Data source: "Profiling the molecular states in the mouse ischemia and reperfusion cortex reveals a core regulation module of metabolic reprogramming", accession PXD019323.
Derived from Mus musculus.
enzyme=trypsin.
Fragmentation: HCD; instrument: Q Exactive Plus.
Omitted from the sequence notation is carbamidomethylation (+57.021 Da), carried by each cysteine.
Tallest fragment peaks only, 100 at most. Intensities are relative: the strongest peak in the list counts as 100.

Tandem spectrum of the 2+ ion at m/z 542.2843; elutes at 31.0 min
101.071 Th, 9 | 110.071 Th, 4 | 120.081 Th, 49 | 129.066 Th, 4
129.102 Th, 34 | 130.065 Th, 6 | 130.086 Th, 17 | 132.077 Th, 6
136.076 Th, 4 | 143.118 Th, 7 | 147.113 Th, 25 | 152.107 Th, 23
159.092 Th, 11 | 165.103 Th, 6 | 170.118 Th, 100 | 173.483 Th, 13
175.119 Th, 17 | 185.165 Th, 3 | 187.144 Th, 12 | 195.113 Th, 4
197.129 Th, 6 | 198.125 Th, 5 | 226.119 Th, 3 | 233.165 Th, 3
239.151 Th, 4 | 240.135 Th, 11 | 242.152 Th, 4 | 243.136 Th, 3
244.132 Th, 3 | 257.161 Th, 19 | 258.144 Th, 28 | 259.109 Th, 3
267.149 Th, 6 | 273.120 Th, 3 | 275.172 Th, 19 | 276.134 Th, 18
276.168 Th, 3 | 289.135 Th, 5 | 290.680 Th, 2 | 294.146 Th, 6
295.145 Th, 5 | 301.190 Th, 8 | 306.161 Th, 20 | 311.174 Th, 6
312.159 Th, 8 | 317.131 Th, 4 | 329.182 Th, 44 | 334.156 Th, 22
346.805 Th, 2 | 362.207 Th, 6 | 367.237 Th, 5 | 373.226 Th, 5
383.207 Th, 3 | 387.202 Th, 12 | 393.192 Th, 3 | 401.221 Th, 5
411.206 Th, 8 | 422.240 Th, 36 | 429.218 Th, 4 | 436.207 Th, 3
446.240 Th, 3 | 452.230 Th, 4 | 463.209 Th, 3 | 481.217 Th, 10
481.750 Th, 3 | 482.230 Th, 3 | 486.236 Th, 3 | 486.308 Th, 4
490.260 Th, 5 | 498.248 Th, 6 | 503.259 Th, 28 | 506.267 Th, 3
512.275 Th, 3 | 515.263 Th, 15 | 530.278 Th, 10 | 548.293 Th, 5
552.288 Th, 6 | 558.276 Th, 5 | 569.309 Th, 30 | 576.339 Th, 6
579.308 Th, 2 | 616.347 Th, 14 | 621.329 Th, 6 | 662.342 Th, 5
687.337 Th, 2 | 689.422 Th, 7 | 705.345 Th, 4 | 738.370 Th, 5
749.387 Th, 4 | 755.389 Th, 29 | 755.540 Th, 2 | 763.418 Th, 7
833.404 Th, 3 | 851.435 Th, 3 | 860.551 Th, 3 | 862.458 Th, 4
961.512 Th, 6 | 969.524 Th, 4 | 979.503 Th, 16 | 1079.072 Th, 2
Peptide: NK[+86.0368]WFFQK (strong, 90%)
Mods: hydroxyisobutyrylation on K2
Chemical formula: C54H74N12O12
Calculated mass: 1082.5549 Da
Precursor error: -0.8 ppm
Share of listed intensity explained: 40%
Backbone bonds with an ion: 6 of 6
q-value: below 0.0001
Protein's organism: Mus musculus
Observed mass: 1082.554 Da
Ions assigned: 120.081 F immonium; 329.182 b2; 422.240 y3; 129.102 y1-H2O; 569.309 y4; 755.389 y5; 258.144 y2-NH3; 147.113 y1; 275.172 y2; 257.161 y2-H2O; 130.086 y1-NH3; 515.263 b3; 159.092 W immonium; 101.071 Q immonium; 301.190 a2; 312.159 b2-NH3; 311.174 b2-H2O; 552.288 y4-NH3; 969.524 y6